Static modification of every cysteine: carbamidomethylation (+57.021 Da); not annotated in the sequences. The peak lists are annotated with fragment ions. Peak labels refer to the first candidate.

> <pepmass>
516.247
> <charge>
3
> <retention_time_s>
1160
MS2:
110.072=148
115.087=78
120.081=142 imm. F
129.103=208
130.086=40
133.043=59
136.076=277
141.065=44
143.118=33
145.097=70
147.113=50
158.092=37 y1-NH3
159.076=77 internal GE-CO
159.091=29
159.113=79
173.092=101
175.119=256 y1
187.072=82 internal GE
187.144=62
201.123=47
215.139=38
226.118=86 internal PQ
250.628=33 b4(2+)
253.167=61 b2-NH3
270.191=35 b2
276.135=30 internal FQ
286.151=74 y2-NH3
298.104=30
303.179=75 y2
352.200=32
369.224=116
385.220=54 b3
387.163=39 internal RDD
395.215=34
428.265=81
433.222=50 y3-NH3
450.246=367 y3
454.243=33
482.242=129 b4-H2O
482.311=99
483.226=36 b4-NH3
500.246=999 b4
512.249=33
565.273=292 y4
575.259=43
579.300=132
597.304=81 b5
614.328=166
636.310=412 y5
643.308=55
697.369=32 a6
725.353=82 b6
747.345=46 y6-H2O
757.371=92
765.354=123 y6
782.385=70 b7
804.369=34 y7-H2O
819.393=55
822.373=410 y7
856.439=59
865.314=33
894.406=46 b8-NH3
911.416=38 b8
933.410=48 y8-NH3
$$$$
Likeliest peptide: IRDDPQGEADFQR 0.99
PTMs: none; Formula: C64H99N21O24; Theoretical neutral mass: 1545.7172 Da; Explained intensity: 64%; Bonds covered: 11 of 12; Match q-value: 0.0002; Protein: F-actin cross-linking protein (RRG08_054360, A0AAE1B499); Organism: Elysia crispata
Apparently also in the isolation window: TAVCDIPPR (2+, m/z 514.76): b2 173.092, y3 369.224, y4 482.311, y6 757.371, y7 856.439

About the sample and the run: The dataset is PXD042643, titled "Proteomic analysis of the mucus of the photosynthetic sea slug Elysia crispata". organism=Elysia crispata. Digestion of the proteins employed trypsin. Fragment spectra were generated by HCD and measured on Q Exactive.